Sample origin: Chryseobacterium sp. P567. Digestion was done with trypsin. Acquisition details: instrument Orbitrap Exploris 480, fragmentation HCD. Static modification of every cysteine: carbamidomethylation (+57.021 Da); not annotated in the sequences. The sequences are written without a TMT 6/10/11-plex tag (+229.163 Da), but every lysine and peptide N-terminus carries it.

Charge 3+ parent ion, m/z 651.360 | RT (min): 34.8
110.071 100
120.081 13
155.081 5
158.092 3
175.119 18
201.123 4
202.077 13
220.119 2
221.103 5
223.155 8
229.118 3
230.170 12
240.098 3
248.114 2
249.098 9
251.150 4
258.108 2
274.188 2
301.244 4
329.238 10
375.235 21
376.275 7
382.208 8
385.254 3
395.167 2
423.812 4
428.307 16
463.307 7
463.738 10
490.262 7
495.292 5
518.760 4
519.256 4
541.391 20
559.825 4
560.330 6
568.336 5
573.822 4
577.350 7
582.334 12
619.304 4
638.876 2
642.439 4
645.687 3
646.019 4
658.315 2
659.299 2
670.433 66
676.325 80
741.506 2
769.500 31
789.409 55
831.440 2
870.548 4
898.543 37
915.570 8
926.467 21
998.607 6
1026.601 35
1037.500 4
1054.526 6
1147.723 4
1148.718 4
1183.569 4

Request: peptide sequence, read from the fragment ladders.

The precursor m/z of 651.360 at charge 3+ translates to a neutral mass of 1951.058 Da.

From the C-terminus, the y series, with water plus one proton (19.018) as its origin:
y1 175.119: +156.101 = R
y2 274.188: +99.069 = V
y3 375.235: +101.047 = T
y4 490.262: +115.027 = D
y5 619.304: +129.042 = E
y6 676.325: +57.021 = G
y7 789.409: +113.084 = L/I
y8 926.467: +137.058 = H
y9 1054.526: +128.059 = Q
y10 1183.569: +129.043 = E
Intact peptide (MH+) less the final y ion: 768.50 = an unassigned stretch

b series | from N-terminus | start H+ (1.007):
b1 329.238: +328.231 = V with the terminal +229.16
b2 428.307: +99.069 = V
b3 541.391: +113.084 = L/I
b4 670.433: +129.042 = E
b5 769.500: +99.067 = V
b6 898.543: +129.043 = E
b7 1026.601: +128.058 = Q

We match the spectrum to VVLEVEQHIGEDTVR, calculated mass 1951.058 Da. Telling L from I takes more than these masses.

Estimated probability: 0.99
Ions assigned:
110.071  immonium H
676.325  y6+
670.433  b4+
789.409  y7+
898.543  b6+
1026.601  b7+
769.500  b5+
375.235  y3+
926.467  y8+
541.391  b3+
175.119  y1+
428.307  b2+
230.170  whole tag
582.334  b8++
329.238  b1+
463.738  y8++
223.155  internal-HI-CO
490.262  y4+
998.607  a7+
1054.526  y9+
251.150  internal-HI
301.244  a1+
1183.569  y10+
642.439  a4+
519.256  y9-NH3++
518.760  y9-H2O++
1037.500  y9-NH3+
646.019  parent-NH3+++ M+1
619.304  y5+
201.123  internal-TV
573.822  b8-NH3++
870.548  a6+
240.098  internal-EQ-H2O
158.092  y1-NH3+
229.118  internal-EV
645.687  parent-NH3+++
274.188  y2+
831.440  b13-NH3++
741.506  a5+
659.299  y6-NH3+
258.108  internal-EQ
395.167  internal-EQH
638.876  b9++
658.315  y6-H2O+